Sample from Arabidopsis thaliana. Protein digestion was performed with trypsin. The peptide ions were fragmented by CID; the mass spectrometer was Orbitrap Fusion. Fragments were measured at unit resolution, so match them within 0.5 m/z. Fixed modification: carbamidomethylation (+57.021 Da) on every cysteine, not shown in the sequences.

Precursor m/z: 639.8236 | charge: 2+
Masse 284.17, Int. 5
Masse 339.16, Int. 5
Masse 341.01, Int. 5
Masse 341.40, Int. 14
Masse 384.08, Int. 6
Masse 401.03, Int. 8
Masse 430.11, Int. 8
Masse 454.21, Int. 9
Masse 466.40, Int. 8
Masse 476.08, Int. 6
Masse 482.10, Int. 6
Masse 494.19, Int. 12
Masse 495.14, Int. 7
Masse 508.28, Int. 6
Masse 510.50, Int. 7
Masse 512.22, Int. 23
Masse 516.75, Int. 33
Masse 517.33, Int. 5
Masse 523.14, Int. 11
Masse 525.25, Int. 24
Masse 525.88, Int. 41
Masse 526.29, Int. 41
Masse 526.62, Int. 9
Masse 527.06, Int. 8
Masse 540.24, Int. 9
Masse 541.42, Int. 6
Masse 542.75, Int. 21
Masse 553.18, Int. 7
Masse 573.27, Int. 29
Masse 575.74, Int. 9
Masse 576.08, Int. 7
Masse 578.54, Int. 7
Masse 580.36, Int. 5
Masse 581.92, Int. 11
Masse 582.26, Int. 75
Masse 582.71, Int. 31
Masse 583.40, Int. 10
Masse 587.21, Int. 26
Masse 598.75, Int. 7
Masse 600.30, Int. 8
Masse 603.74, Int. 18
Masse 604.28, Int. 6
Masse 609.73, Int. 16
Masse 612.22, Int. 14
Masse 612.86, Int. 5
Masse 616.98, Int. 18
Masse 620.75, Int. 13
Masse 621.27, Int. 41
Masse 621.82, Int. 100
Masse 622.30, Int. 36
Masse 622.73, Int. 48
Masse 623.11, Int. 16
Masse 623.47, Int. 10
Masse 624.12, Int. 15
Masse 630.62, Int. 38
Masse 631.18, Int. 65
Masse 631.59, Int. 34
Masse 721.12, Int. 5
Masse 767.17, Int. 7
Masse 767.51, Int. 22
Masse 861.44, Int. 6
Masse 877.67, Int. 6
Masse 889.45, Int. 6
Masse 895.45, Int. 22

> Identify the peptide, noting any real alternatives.
DMHQKVEHVR [0.99]

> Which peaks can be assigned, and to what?
384.08,b3
494.19,b4-H2O
512.22,b4
516.75,y8^2
540.24,y4
582.26,y9^2
631.18,parent-H2O^2
767.51,y6
895.45,y7